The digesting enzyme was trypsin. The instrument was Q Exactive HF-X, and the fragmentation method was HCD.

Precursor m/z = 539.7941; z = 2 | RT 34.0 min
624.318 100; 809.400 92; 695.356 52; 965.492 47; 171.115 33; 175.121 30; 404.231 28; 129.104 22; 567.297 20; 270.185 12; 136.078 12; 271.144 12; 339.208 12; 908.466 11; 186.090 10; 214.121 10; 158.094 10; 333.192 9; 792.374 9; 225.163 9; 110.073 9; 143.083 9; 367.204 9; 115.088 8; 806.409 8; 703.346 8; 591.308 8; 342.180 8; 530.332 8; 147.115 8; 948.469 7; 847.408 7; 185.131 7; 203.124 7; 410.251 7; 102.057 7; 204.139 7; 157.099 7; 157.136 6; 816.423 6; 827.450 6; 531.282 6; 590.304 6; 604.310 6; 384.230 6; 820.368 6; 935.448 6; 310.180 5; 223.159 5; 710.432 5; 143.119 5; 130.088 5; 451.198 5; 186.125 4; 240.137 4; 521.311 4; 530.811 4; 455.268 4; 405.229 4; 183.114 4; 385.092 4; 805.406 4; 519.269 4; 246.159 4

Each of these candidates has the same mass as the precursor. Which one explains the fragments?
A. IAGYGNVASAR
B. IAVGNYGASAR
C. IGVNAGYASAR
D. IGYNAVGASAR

Answer C: IGVNAGYASAR. Matched b and y ions per candidate: 6 for A, 8 for B, 14 for C and 7 for D.

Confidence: 0.99
Explained peaks:
mz,ion
129.104,GV-CO internal
136.078,Y immonium
143.119,a2
157.099,GV internal
158.094,y1-NH3
171.115,b2
175.121,y1
186.090,NA internal
186.125,VN-CO internal
214.121,VN internal
246.159,y2
270.185,b3
271.144,GVN internal
333.192,y3
342.180,GVNA internal
367.204,b4-NH3
384.230,b4
404.231,y4
455.268,b5
531.282,prec-NH3 2+
567.297,y5
624.318,y6
695.356,y7
792.374,y8-NH3
809.400,y8
908.466,y9
948.469,y10-NH3
965.492,y10